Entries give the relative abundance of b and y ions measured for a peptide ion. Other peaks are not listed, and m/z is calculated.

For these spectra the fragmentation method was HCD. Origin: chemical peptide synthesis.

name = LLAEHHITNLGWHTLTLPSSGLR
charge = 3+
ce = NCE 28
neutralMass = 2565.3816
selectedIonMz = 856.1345
mz	RelativeIntensity	Ion
175.119	18	y1
515.277	5	b9++
591.336	45	y11++
600.330	21	b11++
616.341	100	y6
693.370	14	b12++
712.886	13	y13++
729.425	28	y7
761.899	50	b13++
812.423	48	b14++
826.449	19	y15++
830.473	79	y8
868.965	17	b15++
915.505	10	b8
919.489	13	b16++
943.557	58	y9
976.031	15	b17++
1029.548	11	b9
1044.605	74	y10
1142.632	10	b10
1181.664	13	y11
1199.653	15	b11
1385.732	32	b12

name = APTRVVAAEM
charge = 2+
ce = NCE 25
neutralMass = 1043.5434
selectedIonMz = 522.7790
mz	RelativeIntensity	Ion
150.058	64	y1
169.097	5	b2
279.101	21	y2
312.695	4	b6++
348.214	13	b7++
350.138	9	y3
383.732	13	b8++
388.210	2	y7++
421.175	6	y4
448.253	41	b9++
487.260	7	y9++
525.314	6	b5
624.383	35	b6
695.420	43	b7
766.457	84	b8
876.461	7	y8
895.500	100	b9

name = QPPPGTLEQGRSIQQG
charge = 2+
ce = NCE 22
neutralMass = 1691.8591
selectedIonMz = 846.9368
mz	RelativeIntensity	Ion
204.098	7	y2
226.119	2	b2
323.171	1	b3
332.156	6	y3
445.241	1	y4
532.273	1	y5
685.855	2	y13++
688.374	2	y6
734.381	100	y14++
745.392	8	b14++
745.395	8	y7
782.908	8	y15++
809.421	1	b15++
820.420	1	b8
873.454	7	y8
1002.496	11	y9
1115.580	5	y10
1216.628	2	y11
1273.650	2	y12
1361.717	1	b13
1370.702	6	y13
1467.755	14	y14

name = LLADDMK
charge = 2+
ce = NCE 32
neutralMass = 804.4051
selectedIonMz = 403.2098
mz	RelativeIntensity	Ion
147.113	33	y1
227.175	15	b2
278.153	60	y2
298.213	1	b3
393.180	23	y3
508.207	15	y4
579.244	100	y5
692.328	40	y6

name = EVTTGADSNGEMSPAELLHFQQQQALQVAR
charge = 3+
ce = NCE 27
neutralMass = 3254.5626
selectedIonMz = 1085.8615
mz	RelativeIntensity	Ion
175.119	12	y1
229.118	41	b2
246.156	17	y2
330.166	23	b3
345.224	15	y3
431.214	10	b4
473.283	16	y4
488.235	13	b5
521.294	2	y9++
559.272	17	b6
586.367	12	y5
657.404	13	y6
674.299	12	b7
727.387	25	y12++
761.331	7	b8
783.929	10	y13++
785.463	13	y7
875.374	6	b9
904.992	12	y15++
913.521	14	y8
932.396	4	b10
940.510	4	y16++
989.037	100	y17++
1032.553	89	y18++
1041.580	18	y9
1061.438	6	b11
1098.073	72	y19++
1169.639	20	y10
1191.105	71	y21++
1248.127	39	y22++
1279.511	4	b13
1291.643	58	y23++
1316.707	27	y11
1349.156	54	y24++
1384.675	22	y25++
1413.185	39	y26++
1453.766	23	y12
1456.180	8	b27++
1463.709	13	y27++
1514.233	8	y28++
1566.850	7	y13
1679.934	4	y14
1977.067	3	y17

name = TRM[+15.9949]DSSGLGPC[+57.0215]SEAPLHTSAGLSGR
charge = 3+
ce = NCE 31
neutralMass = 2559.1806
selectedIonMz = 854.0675
mz	RelativeIntensity	Ion
175.119	5	y1
232.140	6	y2
258.156	5	b2
319.172	5	y3
432.257	6	y4
443.230	41	y9++
489.278	11	y5
520.218	12	b4
548.299	75	y11++
560.315	11	y6
583.817	39	y12++
589.750	6	b11++
647.347	39	y7
648.339	11	y13++
691.855	6	y14++
697.787	8	b13++
733.306	11	b14++
748.395	79	y8
751.304	6	b7
820.396	16	y16++
848.907	17	y17++
864.388	34	b8
885.454	41	y9
906.904	15	b17++
921.409	38	b9
998.538	19	y10
1020.992	10	y21++
1095.591	100	y11
1166.628	17	y12
1382.702	9	y14
1394.568	19	b13
1465.605	21	b14
1675.741	5	b16

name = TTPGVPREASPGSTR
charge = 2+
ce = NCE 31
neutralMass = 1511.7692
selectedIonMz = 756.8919
mz	RelativeIntensity	Ion
175.119	55	y1
203.103	24	b2
355.203	6	b7++
357.177	8	b4
420.220	12	y4
517.273	16	y5
529.273	49	y10++
604.305	13	y6
655.844	100	y13++
675.342	24	y7
706.368	14	y14++
804.385	17	y8
838.442	14	b8
996.511	22	b10
1057.538	14	y10
1310.681	12	y13
1338.665	24	b14

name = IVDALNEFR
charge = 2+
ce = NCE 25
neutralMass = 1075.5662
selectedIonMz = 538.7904
mz	RelativeIntensity	Ion
175.119	1	y1
213.160	31	b2
322.187	4	y2
328.187	8	b3
339.682	1	y5++
375.201	1	y6++
399.224	6	b4
432.714	1	y7++
451.230	2	y3
482.248	3	y8++
512.308	2	b5
565.273	14	y4
626.351	1	b6
678.357	11	y5
749.394	12	y6
755.393	1	b7
864.421	100	y7
963.489	12	y8

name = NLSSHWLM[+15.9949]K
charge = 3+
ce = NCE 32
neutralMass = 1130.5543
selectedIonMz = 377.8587
mz	RelativeIntensity	Ion
147.113	90	y1
228.134	17	b2
294.148	91	y2
297.159	11	y4++
365.689	100	y5++
407.232	54	y3
452.721	73	y7++
509.263	4	y8++
593.312	76	y4
730.370	18	y5